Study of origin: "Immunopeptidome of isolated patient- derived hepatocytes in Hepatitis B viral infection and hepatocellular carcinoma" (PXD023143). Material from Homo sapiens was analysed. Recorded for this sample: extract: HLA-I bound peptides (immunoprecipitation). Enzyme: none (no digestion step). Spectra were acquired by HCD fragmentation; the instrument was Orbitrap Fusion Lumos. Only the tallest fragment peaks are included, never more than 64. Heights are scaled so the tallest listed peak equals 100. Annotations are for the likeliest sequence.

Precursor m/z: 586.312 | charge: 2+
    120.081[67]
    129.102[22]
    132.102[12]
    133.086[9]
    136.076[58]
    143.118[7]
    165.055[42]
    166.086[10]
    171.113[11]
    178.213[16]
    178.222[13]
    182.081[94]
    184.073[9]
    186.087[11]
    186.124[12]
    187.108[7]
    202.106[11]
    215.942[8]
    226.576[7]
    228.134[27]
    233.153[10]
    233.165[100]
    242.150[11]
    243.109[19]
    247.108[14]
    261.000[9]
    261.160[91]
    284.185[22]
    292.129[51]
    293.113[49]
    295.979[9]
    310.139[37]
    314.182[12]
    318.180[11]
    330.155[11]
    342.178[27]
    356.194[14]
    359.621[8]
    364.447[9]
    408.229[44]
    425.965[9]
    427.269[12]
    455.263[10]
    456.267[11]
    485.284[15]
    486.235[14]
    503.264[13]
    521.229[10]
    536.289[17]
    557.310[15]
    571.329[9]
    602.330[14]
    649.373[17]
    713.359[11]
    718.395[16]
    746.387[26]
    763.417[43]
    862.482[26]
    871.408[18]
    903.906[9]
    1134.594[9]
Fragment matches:
  120.081 imm. F
  136.076 imm. Y
  143.118 internal-LG-CO
  171.113 internal-LG
  182.081 y(1)
  186.087 internal-AN
  228.134 internal-VQ
  233.165 a(2)
  242.150 internal-LGA
  243.109 internal-GAN
  261.160 b(2)
  292.129 y(2)-H2O
  293.113 y(2)-NH3
  310.139 y(2)
  318.180 internal-FLG
  342.178 internal-NVQ
  356.194 internal-LGAN
  408.229 b(3)
  649.373 b(6)
  746.387 b(7)-NH3
  763.417 b(7)
  862.482 b(8)
Top hit: FLFLGANVQY (almost certain)
Formula: C58H82N12O14
Intensity explained: 63%
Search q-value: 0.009
From protein: Lipopolysaccharide-binding protein (LBP, P18428)
Order not shown by the fragments: F1-L2, L4-A6